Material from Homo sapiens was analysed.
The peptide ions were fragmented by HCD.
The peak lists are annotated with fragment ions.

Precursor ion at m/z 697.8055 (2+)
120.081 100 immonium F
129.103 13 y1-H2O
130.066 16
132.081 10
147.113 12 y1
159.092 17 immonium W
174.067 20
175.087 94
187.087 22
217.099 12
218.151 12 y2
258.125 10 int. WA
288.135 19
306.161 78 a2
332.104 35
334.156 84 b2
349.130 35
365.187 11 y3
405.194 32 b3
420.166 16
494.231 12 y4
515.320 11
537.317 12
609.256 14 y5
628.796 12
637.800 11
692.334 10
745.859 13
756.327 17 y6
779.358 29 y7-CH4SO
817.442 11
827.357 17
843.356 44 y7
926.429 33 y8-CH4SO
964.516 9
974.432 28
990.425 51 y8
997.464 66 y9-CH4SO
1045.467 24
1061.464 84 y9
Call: FWAFSFDEM[Oxidation]AK
Probability correct: 0.90
PTMs: oxidation on M9
Bonds covered: 9 of 10
Observed mass: 1393.596 Da